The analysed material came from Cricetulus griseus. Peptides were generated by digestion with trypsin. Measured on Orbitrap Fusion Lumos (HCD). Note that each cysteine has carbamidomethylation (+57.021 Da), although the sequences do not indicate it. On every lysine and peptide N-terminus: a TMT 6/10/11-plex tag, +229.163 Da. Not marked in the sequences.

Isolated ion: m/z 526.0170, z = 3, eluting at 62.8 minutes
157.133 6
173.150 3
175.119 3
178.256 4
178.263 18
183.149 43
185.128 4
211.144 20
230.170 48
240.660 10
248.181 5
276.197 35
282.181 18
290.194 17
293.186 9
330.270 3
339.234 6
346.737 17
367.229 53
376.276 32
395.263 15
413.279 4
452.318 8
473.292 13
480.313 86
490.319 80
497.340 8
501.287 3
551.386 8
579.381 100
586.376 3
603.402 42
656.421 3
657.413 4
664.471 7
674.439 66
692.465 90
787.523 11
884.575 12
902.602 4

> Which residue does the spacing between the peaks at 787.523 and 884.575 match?
Gap of 97.052 observed, consistent with residue mass 97.053 for proline (P).

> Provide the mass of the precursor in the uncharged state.
Result 1575.029 Da; calc: (m/z − 1.00728) × 3.

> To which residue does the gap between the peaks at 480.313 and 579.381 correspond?
The interval measures 99.068 and matches valine (V), residue mass 99.068.

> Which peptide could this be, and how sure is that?
HLVLPIALNK
Estimated probability: 99%

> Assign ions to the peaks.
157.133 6 internal IA-CO
173.150 3 n/a
175.119 3 n/a
178.256 4 n/a
178.263 18 n/a
183.149 43 internal LP-CO
185.128 4 internal IA
211.144 20 internal LP
230.170 48 tag ion
240.660 10 b(2)++
248.181 5 n/a
276.197 35 n/a
282.181 18 internal PIA
290.194 17 b(3)++
293.186 9 n/a
330.270 3 n/a
339.234 6 a(1)
346.737 17 b(4)++
367.229 53 b(1)
376.276 32 y(1)
395.263 15 b(5)++
413.279 4 n/a
452.318 8 a(2)
473.292 13 y(2)-NH3
480.313 86 b(2)
490.319 80 y(2)
497.340 8 n/a
501.287 3 n/a
551.386 8 a(3)
579.381 100 b(3)
586.376 3 y(3)-NH3
603.402 42 y(3)
656.421 3 n/a
657.413 4 y(4)-NH3
664.471 7 a(4)
674.439 66 y(4)
692.465 90 b(4)
787.523 11 y(5)
884.575 12 y(6)
902.602 4 b(6)

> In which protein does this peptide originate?
Integrator complex subunit 14 (Ints14, G3HUX8), residues 271 to 280.

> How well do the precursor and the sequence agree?
Calculation gives m/z 526.0165, hence an error of +0.9 ppm.

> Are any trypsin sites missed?
None.

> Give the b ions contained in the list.
b1, b2, b3, b4, b5 and b6.